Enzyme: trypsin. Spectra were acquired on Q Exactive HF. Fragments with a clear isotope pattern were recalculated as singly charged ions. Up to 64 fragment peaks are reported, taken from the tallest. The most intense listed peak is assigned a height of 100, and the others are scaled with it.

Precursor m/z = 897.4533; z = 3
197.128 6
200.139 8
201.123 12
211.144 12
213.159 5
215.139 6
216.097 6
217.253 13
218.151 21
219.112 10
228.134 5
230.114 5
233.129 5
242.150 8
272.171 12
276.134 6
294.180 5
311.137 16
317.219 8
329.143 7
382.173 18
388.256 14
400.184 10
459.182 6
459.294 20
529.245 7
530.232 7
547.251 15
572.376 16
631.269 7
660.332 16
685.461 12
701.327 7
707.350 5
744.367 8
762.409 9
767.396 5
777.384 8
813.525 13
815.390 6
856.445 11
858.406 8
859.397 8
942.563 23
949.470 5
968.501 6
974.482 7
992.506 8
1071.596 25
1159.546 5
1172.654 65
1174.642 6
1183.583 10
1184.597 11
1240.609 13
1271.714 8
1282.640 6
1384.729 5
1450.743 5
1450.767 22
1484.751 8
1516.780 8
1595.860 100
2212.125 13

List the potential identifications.
* EAQAFITASQQDEVTEEQILAAVAK | near certain, 99%

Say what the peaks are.
int. IT-H2O at 197.128, y2-H2O at 200.139, y2-NH3 at 201.123, int. IT at 215.139, int. SQ at 216.097, y2 at 218.151, int. AF at 219.112, int. QI at 242.150, b3-H2O at 311.137, y3 at 317.219, b3 at 329.143, b4-H2O at 382.173, y4 at 388.256, b4 at 400.184, int. SQQD at 459.182, y5 at 459.294, b5-H2O at 529.245, b5-NH3 at 530.232, b5 at 547.251, y6 at 572.376, b6 at 660.332, y7 at 685.461, b7-NH3 at 744.367, y8 at 813.525, b8-NH3 at 815.390, y9 at 942.563, y10 at 1071.596, y11 at 1172.654, y12 at 1271.714